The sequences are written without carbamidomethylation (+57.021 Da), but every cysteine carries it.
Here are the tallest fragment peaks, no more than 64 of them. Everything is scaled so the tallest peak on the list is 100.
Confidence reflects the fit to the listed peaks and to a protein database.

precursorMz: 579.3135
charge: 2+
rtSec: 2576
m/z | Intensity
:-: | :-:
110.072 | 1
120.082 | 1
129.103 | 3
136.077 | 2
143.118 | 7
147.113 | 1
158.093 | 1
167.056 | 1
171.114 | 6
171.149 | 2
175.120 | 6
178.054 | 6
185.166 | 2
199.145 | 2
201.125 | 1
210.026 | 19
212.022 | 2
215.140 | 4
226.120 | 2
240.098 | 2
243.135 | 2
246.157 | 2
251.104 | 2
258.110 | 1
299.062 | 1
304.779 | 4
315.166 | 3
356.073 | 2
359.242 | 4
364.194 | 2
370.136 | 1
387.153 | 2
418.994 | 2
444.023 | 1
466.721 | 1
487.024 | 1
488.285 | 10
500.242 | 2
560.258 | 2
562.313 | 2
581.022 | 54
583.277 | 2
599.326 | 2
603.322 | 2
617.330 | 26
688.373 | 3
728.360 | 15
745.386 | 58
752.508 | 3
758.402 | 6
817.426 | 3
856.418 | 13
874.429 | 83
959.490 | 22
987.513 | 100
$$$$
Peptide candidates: {"AVLEQEEIAR": 0.99}
Modifications: none
Chemical formula: C49H84N14O18
Calculated mass: 1156.6088 Da
Bonds covered: 8 of 9
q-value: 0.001
From protein: Adenine/guanine permease AZG1 (CHLRE_06g260700v5, A0A2K3DMN4)
Location: 581-590
Organism: Chlamydomonas reinhardtii
What each peak is: a2 = 143.118 | y1-NH3 = 158.093 | b2 = 171.114 | y1 = 175.120 | internal LE-CO = 215.140 | internal EQ-H2O = 240.098 | internal LE = 243.135 | y2 = 246.157 | internal EQ = 258.110 | y3 = 359.242 | y6-H2O++ = 364.194 | internal EQE = 387.153 | y4 = 488.285 | y5 = 617.330 | y6-NH3 = 728.360 | y6 = 745.386 | y7-H2O = 856.418 | y7 = 874.429 | y8 = 987.513

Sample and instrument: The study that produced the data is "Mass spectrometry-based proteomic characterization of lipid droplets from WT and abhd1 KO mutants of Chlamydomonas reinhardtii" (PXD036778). Source organism: Chlamydomonas reinhardtii. Lipid droplets isolated by sucrose gradient flotation from French-press lysed N-starved cells, detergent and salt washed, trypsin digested, nanoLC-MS/MS on Q Exactive HF, label-free. Experimental condition: material: isolated lipid droplets; treatment: nitrogen starvation; genotype: abhd1-2 knockout. Digestion protease: trypsin. Data acquired on Q Exactive HF.